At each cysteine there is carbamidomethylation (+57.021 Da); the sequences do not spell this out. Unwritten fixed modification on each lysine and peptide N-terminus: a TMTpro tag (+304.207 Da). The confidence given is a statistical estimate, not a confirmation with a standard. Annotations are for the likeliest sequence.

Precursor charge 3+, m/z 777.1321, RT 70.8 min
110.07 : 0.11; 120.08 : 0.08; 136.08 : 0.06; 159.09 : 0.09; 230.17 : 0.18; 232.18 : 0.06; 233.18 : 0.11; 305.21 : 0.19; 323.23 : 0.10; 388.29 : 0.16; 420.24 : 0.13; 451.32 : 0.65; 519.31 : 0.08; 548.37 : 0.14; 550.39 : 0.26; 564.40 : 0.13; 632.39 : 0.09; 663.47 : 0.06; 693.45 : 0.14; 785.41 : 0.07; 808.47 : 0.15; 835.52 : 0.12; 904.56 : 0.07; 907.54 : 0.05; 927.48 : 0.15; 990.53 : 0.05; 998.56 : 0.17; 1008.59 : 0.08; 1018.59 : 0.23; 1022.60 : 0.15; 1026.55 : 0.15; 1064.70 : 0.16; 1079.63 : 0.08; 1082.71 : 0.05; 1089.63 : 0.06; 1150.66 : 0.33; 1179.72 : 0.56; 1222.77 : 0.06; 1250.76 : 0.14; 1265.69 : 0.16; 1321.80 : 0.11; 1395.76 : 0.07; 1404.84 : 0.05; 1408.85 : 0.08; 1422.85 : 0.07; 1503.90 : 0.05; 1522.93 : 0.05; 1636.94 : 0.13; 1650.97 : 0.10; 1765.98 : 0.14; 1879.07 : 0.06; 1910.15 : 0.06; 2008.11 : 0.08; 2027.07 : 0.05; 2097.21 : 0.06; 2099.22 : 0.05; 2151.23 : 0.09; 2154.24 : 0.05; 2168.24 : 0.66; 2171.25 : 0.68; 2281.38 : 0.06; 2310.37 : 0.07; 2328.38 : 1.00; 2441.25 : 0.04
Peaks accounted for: [(451.32, "y1"), (564.40, "y2"), (693.45, "y3"), (808.47, "y4"), (907.54, "y5"), (1008.59, "y6"), (1079.63, "y7"), (1150.66, "y8"), (1265.69, "y9"), (1910.15, "y12"), (420.24, "b1"), (519.31, "b2"), (632.39, "b3"), (1064.70, "b4"), (1179.72, "b5"), (1250.76, "b6"), (1321.80, "b7"), (1422.85, "b8"), (1636.94, "b10"), (1765.98, "b11"), (1879.07, "b12"), (1404.84, "b8-H2O"), (1503.90, "b9-H2O"), (1222.77, "a6"), (305.21, "cleaved tag")]
Hits:
1) DVLKN(deam)AATVDELK - 99%
Modified residues: deamidation on N5
Monoisotopic mass: 2328.3722 Da
Error: +1.0 ppm
Matched intensity: 40%
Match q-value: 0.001
Source protein: SH3-containing GRB2-like protein 3-interacting protein 1 (Sgip1, P0DJJ3)
Location: 128-140
Protein's organism: Rattus norvegicus
Precursor neutral mass: 2328.374 Da

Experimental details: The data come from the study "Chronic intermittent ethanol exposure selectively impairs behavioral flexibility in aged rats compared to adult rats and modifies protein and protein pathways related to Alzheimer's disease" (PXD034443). The specimen is from Rattus norvegicus. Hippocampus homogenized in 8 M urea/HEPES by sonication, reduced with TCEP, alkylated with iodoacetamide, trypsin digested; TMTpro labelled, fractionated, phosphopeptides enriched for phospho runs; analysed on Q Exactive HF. Recorded for this sample: material: hippocampus; time: aged (70 weeks old at start); tmt mix: ethanol gavage and water gavage rats; fraction: 24. Cleaved with trypsin. Measured on Q Exactive HF.